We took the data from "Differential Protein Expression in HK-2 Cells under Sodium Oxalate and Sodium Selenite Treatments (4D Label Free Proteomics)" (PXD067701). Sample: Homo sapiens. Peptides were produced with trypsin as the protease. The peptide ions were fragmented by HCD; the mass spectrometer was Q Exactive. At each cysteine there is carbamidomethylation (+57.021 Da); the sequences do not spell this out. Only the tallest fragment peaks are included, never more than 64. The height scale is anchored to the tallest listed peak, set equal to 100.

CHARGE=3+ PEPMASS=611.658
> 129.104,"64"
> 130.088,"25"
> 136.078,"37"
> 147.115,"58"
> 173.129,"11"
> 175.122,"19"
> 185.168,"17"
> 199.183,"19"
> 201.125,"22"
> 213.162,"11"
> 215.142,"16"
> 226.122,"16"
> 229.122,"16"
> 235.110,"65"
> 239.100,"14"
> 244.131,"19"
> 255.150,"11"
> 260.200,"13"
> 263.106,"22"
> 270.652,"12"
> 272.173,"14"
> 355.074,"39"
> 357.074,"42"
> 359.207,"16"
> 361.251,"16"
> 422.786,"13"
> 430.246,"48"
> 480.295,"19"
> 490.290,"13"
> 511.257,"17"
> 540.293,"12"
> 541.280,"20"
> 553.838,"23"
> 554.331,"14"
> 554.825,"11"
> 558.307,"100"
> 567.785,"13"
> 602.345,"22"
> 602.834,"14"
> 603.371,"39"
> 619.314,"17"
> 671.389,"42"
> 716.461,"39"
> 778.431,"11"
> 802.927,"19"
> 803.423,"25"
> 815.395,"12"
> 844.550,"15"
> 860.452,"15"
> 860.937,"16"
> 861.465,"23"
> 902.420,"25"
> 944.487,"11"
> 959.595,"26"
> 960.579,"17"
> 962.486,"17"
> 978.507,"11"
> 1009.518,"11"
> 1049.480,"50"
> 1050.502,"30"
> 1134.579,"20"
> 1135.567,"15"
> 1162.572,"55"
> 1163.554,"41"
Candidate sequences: {"LDSWRDEFLIQASPR": "99%"}
PTMs: none
Chemical formula: C82H125N23O25
Calculated monoisotopic mass: 1831.9217 Da
Intensity explained: 35%
Backbone bonds with an ion: 10 of 14
Source protein: Ras-related protein Rab-7a (RAB7A, P51149)
Species: Homo sapiens
Measured neutral mass: 1831.952 Da
Termini: one end was not made by the enzyme
Order not shown by the fragments: S3-E7
Assigned peaks:
> 129.104,"64" "n/a"
> 130.088,"25" "n/a"
> 136.078,"37" "n/a"
> 147.115,"58" "n/a"
> 173.129,"11" "n/a"
> 175.122,"19" "y1"
> 185.168,"17" "n/a"
> 199.183,"19" "n/a"
> 201.125,"22" "a2"
> 213.162,"11" "n/a"
> 215.142,"16" "n/a"
> 226.122,"16" "n/a"
> 229.122,"16" "b2"
> 235.110,"65" "n/a"
> 239.100,"14" "n/a"
> 244.131,"19" "n/a"
> 255.150,"11" "y2-NH3"
> 260.200,"13" "n/a"
> 263.106,"22" "n/a"
> 270.652,"12" "y5-H2O(2+)"
> 272.173,"14" "y2"
> 355.074,"39" "n/a"
> 357.074,"42" "n/a"
> 359.207,"16" "y3"
> 361.251,"16" "n/a"
> 422.786,"13" "n/a"
> 430.246,"48" "y4"
> 480.295,"19" "n/a"
> 490.290,"13" "n/a"
> 511.257,"17" "n/a"
> 540.293,"12" "y5-H2O"
> 541.280,"20" "y5-NH3"
> 553.838,"23" "n/a"
> 554.331,"14" "n/a"
> 554.825,"11" "n/a"
> 558.307,"100" "y5"
> 567.785,"13" "n/a"
> 602.345,"22" "n/a"
> 602.834,"14" "n/a"
> 603.371,"39" "n/a"
> 619.314,"17" "n/a"
> 671.389,"42" "y6"
> 716.461,"39" "n/a"
> 778.431,"11" "n/a"
> 802.927,"19" "y13(2+)"
> 803.423,"25" "y13(2+) isotope"
> 815.395,"12" "n/a"
> 844.550,"15" "n/a"
> 860.452,"15" "y14(2+)"
> 860.937,"16" "n/a"
> 861.465,"23" "n/a"
> 902.420,"25" "b7"
> 944.487,"11" "n/a"
> 959.595,"26" "n/a"
> 960.579,"17" "n/a"
> 962.486,"17" "n/a"
> 978.507,"11" "n/a"
> 1009.518,"11" "n/a"
> 1049.480,"50" "b8"
> 1050.502,"30" "n/a"
> 1134.579,"20" "a9"
> 1135.567,"15" "n/a"
> 1162.572,"55" "b9"
> 1163.554,"41" "n/a"